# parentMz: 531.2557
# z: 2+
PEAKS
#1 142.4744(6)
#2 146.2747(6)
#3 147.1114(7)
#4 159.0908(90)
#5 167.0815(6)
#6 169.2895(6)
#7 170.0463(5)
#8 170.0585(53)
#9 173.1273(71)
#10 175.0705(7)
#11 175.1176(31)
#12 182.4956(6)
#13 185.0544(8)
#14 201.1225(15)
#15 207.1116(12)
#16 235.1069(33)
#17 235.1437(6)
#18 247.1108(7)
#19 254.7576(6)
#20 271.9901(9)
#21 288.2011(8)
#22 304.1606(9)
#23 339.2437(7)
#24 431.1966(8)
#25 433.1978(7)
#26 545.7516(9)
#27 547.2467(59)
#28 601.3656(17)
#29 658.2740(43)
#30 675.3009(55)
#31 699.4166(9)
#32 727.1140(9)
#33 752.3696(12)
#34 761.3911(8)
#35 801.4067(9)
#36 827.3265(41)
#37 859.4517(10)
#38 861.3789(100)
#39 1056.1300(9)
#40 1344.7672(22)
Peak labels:
175.1176 y1 +R
304.1606 y2 +E
433.1978 y3 +E
547.2467 y4 +N
675.3009 y5 +Q
861.3789 y6 +W
431.1966 y6 2+
201.1225 b2 +SL
658.2740 y5-NH3
173.1273 a2
159.0908 immonium W
Matches:
* SLWQNEER	99%
Modified residues: none | Chemical formula: C45H68N14O16 | Error: +2.9 ppm | Bond coverage: 6 of 7 | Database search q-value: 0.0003 | Protein's organism: Homo sapiens | Observed mass: 1060.497 Da | Peptide ends: one end was not made by the enzyme | Residues the ladder does not order: S1-L2

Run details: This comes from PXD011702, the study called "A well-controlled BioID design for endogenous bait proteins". Sampled organism(s): Homo sapiens. Conditions of this sample: strain: HCT116; material: cells; treatment: doxorubicin and biotin; dose: doxorubicin 1 µM; biotin 50 µM; time: 24 h; medium: McCoy's 5A with dialyzed FBS; extract: streptavidin enrichment of biotinylated proteins. Cleaved with trypsin. Data acquired on Q Exactive. Fragment m/z values are singly charged equivalents where a charge could be assigned, and as recorded otherwise.